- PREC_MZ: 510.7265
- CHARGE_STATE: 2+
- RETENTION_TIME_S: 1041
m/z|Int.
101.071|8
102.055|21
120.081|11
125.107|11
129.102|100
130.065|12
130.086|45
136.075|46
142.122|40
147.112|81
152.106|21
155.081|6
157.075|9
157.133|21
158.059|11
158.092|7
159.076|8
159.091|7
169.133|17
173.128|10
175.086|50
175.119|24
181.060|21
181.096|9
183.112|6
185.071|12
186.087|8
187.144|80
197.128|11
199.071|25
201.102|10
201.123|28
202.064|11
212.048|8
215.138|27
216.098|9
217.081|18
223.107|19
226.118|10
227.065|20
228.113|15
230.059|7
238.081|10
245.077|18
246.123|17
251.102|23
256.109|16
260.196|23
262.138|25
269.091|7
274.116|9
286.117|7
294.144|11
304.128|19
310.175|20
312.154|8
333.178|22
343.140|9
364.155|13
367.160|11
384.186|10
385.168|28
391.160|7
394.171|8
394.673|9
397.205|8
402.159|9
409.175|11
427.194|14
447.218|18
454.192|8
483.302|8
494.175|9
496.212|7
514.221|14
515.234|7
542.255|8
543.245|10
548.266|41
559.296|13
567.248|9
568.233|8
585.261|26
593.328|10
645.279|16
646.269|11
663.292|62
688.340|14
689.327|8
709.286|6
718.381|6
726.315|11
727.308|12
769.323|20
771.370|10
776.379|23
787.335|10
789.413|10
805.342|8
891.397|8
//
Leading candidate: EDLDTNADK
Conf.: 0.99
Other candidates: nothing close
Molecular formula: C40H65N11O20; Monoisotopic mass: 1019.4407 Da; Mass error: -2.2 ppm; Matched intensity: 31%; Protein: Protein S100-A9 (S100A9, P06702); Organism: Homo sapiens; Observed mass: 1019.438 Da; Cleavage: one end was not made by the enzyme; Order not shown by the fragments: none
Interpreted peaks:
  147.112 y1
  262.138 y2
  333.178 y3
  447.218 y4
  548.266 y5
  663.292 y6
  776.379 y7
  891.397 y8
  245.077 b2
  129.102 y1-H2O
  130.086 y1-NH3
  645.279 y6-H2O
  646.269 y6-NH3
  227.065 b2-H2O
  102.055 a1
  217.081 a2
  402.159 DTNA internal

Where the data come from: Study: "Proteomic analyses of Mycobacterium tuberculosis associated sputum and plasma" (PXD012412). The study covers Mycobacterium tuberculosis and Homo sapiens. Sample details: extract: FASP tryptic digest. Proteolysis: trypsin. Fragment spectra were generated by HCD and measured on Q Exactive.